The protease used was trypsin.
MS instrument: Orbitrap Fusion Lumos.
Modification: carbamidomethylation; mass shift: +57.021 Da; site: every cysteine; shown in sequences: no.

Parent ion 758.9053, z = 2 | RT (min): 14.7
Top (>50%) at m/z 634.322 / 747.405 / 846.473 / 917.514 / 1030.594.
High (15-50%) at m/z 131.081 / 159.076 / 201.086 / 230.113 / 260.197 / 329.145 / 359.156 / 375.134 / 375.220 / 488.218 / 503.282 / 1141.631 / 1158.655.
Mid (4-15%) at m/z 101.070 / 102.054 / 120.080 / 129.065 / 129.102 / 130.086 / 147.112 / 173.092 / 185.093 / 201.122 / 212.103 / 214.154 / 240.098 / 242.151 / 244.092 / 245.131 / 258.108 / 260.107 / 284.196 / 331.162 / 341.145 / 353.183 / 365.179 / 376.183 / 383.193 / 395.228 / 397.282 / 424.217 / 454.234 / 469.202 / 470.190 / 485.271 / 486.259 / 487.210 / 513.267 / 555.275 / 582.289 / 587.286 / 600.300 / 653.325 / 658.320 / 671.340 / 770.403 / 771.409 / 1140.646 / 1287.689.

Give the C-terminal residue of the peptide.
K (lysine).

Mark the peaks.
{"917.514": "y8", "634.322": "y5", "846.473": "y7", "747.405": "y6", "1030.594": "y9", "159.076": "b2", "230.113": "b3", "201.086": "AE internal", "375.134": "MQD internal", "503.282": "y4", "329.145": "AEQ internal", "131.081": "a2", "488.218": "IMQD internal", "1158.655": "y10", "260.197": "y2", "375.220": "y3", "359.156": "b4", "1141.631": "y10-17", "600.300": "b6", "284.196": "LAV internal", "258.108": "EQ internal", "240.098": "EQ-18 internal", "487.210": "b5", "469.202": "b5-18", "147.112": "y1", "485.271": "y4-18", "1287.689": "y11", "486.259": "y4-17", "242.151": "QL internal", "1140.646": "y10-18", "341.145": "b4-18", "244.092": "QD internal", "173.092": "AE-28 internal", "653.325": "b7-18", "129.102": "y1-18", "582.289": "b6-18", "331.162": "a4", "671.340": "b7", "101.070": "imm(Q)", "260.107": "MQ internal", "102.054": "imm(E)", "470.190": "b5-17", "212.103": "b3-18", "397.282": "LAVI internal", "245.131": "IM internal", "214.154": "QL-28 internal", "130.086": "y1-17", "770.403": "b8"}

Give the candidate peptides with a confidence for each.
{"SAAEQLAVIMQDIK": "99%"}

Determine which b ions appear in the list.
b2, b3, b4, b5, b6, b7 and b8.

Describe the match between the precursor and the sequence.
With a calculated m/z of 758.9056, the error comes to -0.4 ppm.